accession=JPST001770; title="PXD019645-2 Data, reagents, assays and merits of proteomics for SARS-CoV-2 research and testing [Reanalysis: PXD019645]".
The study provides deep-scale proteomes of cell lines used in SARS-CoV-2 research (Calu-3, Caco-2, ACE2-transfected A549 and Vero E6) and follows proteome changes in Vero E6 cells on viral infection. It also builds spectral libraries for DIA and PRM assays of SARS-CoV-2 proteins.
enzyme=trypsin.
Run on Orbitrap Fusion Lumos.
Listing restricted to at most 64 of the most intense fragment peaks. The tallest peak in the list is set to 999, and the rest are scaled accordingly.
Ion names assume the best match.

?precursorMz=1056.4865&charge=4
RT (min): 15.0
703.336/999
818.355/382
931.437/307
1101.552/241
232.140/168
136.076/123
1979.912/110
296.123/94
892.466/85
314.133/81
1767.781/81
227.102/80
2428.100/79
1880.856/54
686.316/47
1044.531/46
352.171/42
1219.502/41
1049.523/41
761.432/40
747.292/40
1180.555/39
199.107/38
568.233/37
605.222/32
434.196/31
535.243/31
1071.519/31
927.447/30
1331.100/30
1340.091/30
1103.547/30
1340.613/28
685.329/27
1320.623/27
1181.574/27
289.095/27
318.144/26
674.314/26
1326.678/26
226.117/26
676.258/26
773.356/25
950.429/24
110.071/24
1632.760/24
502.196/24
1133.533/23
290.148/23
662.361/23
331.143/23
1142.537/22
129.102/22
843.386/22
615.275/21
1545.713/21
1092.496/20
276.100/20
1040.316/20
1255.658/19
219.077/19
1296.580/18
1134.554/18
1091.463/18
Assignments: y2 (232.140), y4 (434.196), y5 (535.243), y7 (703.336), y7 2+ (352.171), y8 (818.355), y10 (1044.531), y11 (1101.552), y15 (1545.713), y15 2+ (773.356), y16 (1632.760), b5 (605.222), b6 (676.258), b7 (747.292), b10 (1091.463), b11 (1219.502), b17 (1767.781), b18 (1880.856), b19 (1979.912), b23 (2428.100), y7-H2O (685.329), y7-NH3 (686.316), b25-NH3 2+ (1331.100), a2 (219.077), int(PE-CO) (199.107), int(QP) (226.117), int(PE) (227.102), int(SMG) (276.100), int(C[+57.0215]Q) (289.095), int(SPE-H2O) (296.123), int(SPE) (314.133), int(PGY) (318.144), int(PESMG) (502.196), int(PESMGL) (615.275), Imm-H (110.071), Imm-Y (136.076)
What it could be:
  MDDKDAAAIC[+57.0215]QPSAGVHIVMPGYYSPESMGLLDPATSDGR - fairly high
Modified residues: carbamidomethylation on C10 | Elemental formula: C179H280N48O62S4 | Calculated mass: 4221.9116 Da | Precursor mass error: +1.3 ppm | Explained intensity: 75% | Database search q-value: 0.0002 | Precursor neutral mass: 4221.917 Da